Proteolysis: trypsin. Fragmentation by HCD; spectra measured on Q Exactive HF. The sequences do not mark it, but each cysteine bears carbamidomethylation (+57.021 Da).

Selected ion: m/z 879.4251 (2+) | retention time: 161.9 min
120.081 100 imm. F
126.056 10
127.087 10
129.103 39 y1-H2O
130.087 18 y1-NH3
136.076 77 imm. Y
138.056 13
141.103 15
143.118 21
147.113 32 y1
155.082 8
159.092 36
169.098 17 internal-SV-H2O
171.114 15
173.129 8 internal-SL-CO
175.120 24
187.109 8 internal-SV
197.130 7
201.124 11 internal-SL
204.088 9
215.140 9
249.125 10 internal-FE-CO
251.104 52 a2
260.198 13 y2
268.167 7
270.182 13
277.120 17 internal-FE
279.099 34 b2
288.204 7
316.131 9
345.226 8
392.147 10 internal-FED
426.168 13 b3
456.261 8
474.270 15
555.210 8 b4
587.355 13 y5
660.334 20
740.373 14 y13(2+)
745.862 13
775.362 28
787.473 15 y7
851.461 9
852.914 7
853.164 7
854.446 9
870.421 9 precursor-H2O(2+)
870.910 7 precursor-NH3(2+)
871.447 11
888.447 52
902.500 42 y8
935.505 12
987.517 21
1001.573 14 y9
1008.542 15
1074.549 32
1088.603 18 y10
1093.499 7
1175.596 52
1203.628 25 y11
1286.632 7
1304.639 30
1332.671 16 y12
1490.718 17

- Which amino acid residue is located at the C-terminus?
  Lysine (K).

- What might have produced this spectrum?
  DYFEDSVDSLNNVIK (prob. 0.99)

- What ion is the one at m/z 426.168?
  What appears at m/z 426.168 is b3, namely the first 3 residues (DYF), charge 1+.

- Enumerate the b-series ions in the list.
  b2, b3 and b4.